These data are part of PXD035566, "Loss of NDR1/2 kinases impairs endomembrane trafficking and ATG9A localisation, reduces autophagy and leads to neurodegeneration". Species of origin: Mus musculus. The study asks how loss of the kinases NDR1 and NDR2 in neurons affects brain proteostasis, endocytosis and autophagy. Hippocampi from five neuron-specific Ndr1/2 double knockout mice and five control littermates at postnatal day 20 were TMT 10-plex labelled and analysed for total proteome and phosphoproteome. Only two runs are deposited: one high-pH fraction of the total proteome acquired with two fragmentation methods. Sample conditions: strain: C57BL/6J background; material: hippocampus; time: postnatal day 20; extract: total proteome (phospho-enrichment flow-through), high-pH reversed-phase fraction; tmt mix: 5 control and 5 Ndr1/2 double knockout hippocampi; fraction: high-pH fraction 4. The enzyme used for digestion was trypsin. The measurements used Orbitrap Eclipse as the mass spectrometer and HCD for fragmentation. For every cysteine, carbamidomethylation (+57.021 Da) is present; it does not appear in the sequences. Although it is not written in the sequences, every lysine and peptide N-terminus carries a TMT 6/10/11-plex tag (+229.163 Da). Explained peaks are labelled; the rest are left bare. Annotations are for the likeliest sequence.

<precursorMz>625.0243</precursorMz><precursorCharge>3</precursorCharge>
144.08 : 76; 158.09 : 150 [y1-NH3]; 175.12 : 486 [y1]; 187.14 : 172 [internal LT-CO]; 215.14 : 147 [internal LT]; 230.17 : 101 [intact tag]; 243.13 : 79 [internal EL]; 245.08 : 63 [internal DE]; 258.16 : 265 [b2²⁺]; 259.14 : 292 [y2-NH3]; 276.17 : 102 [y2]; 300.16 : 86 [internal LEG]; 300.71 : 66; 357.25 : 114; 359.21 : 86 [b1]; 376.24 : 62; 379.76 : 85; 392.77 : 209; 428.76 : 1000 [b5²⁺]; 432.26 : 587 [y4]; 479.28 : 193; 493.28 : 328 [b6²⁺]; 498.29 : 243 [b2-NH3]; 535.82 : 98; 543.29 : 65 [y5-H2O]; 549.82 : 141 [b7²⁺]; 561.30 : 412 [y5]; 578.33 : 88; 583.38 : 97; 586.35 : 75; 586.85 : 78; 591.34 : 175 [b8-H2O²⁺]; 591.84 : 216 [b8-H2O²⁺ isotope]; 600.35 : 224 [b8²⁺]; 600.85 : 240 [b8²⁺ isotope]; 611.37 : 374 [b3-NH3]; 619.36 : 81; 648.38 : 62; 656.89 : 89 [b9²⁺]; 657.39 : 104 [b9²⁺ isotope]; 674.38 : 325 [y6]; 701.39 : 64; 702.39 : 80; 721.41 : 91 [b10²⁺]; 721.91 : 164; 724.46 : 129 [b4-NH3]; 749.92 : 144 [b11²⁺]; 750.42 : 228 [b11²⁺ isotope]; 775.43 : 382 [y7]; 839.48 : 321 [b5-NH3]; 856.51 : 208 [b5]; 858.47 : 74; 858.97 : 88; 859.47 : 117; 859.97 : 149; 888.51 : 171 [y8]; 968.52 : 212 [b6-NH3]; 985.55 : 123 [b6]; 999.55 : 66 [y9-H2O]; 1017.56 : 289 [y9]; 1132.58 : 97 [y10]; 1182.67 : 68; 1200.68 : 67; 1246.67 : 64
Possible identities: {"ERLLDELTLEGVTR": 0.99}
Modifications: only the fixed ones
Elemental formula: C78[13C]4H142N21[15N]O27
Calculated mass: 1872.0519 Da
Error: -0.5 ppm
Explained intensity: 80%
Bond coverage: 12 of 13
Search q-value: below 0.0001
Protein's organism: Mus musculus